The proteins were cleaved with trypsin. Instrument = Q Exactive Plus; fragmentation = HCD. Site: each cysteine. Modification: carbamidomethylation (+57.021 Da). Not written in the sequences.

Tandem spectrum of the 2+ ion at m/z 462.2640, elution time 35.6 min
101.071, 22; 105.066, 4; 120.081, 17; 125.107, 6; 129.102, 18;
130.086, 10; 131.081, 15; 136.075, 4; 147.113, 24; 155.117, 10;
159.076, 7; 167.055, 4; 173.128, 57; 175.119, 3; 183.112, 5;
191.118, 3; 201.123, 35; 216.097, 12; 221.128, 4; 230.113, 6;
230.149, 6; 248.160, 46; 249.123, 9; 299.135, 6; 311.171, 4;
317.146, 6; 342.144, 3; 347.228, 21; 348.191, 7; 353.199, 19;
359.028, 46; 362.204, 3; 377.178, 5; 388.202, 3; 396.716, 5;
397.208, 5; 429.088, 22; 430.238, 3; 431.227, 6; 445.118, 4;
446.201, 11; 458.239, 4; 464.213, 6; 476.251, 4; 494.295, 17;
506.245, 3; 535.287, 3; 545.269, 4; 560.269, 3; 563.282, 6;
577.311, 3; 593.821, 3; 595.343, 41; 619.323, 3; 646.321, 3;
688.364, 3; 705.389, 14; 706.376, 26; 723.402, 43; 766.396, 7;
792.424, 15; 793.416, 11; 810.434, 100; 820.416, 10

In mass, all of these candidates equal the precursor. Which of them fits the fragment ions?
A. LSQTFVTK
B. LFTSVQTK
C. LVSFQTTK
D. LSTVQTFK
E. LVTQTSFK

It's A: LSQTFVTK. The matched b and y ions number 9 for A, 4 for B, 3 for C, 5 for D and 2 for E.

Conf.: 0.99
Peak labels:
y1 +K: 147.113
y2 +T: 248.160
y3 +V: 347.228
y4 +F: 494.295
y5 +T: 595.343
y6 +Q: 723.402
y6²⁺: 362.204
y7 +S: 810.434
b2 +LS: 201.123
y1-H2O: 129.102
y1-NH3: 130.086
y2-H2O: 230.149
y6-H2O: 705.389
y6-NH3: 706.376
y6-H2O²⁺: 353.199
y7-H2O: 792.424
y7-H2O²⁺: 396.716
y7-NH3²⁺: 397.208
b2-H2O: 183.112
b3-H2O: 311.171
b5-NH3: 560.269
a2: 173.128
internal SQ: 216.097
internal TF-CO: 221.128
internal QT: 230.113
internal TF: 249.123
internal SQT-H2O: 299.135
internal SQT: 317.146
internal TFV: 348.191
internal QTF: 377.178
internal SQTF: 464.213
internal QTFV: 476.251
imm. Q: 101.071
imm. F: 120.081